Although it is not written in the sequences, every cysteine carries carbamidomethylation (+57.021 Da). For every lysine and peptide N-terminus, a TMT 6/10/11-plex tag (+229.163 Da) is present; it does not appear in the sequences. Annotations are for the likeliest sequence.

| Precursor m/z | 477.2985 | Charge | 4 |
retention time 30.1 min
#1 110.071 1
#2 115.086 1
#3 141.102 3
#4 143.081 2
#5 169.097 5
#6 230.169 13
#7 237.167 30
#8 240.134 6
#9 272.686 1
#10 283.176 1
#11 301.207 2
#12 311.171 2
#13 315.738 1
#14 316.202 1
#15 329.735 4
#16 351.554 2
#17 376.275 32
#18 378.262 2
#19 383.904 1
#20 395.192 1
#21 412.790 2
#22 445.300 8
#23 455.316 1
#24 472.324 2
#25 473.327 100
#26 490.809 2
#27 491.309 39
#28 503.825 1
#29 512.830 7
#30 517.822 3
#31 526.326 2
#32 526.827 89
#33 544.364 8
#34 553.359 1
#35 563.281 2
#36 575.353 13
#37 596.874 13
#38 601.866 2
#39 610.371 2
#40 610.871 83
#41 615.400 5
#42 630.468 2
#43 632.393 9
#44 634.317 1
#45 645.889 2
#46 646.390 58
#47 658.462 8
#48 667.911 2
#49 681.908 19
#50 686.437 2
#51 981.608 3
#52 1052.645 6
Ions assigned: 115.086 = internal AA-CO; 141.102 = internal AP-CO; 143.081 = internal AA; 169.097 = internal AP; 230.169 = tag ion; 237.167 = y2++; 240.134 = internal APA; 272.686 = y3++; 301.207 = b1; 311.171 = internal APAA; 329.735 = b2++; 376.275 = y1; 378.262 = b3++; 395.192 = internal PPEA; 455.316 = y2-H2O; 473.327 = y2; 491.309 = b5++; 517.822 = b6-H2O++; 526.827 = b6++; 544.364 = y3; 563.281 = internal PPEAPA; 575.353 = b7++; 601.866 = b8-H2O++; 610.871 = b8++; 615.400 = y4; 630.468 = a2; 646.390 = b9++; 658.462 = b2; 681.908 = b10++; 686.437 = y5; 981.608 = b5; 1052.645 = b6
Peptide call: AKPPEAPAAAAPK (99%)
Elemental formula: C79[13C]12H151N18[15N]3O22
Monoisotopic mass: 1905.1656 Da
Mass error: -0.4 ppm
Backbone bonds with an ion: 11 of 12
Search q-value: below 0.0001
Protein match: Dihydrolipoyllysine-residue succinyltransferase component of 2-oxoglutarate dehydrogenase complex, mitochondrial (DLST, A0ABI8ACZ6)
Protein positions: 158-170
Taxon: Felis catus
Neutral mass: 1905.165 Da
Order not shown by the fragments: P4-E5

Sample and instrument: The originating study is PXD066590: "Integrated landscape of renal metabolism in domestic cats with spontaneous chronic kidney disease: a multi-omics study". Sample origin: Felis catus. Digestion was done with trypsin. MS used: Orbitrap Fusion Lumos.